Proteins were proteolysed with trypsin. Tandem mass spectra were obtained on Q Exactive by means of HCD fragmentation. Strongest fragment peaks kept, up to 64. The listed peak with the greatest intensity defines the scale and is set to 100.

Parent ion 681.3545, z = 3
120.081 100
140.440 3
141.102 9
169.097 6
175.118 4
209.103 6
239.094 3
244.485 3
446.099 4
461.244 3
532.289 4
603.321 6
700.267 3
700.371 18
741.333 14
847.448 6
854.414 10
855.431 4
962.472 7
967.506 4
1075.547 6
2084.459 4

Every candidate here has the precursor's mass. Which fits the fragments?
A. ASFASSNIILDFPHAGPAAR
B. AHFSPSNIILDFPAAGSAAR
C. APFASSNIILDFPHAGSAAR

B.

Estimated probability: 99%
Annotation:
120.081  Imm-F
141.102  internal-PA-28
169.097  internal-PA
175.118  y1
209.103  b2
461.244  y5
532.289  y6
603.321  y7
700.371  y8
741.333  b7
847.448  y9
854.414  b8
962.472  y10
967.506  b9
1075.547  y11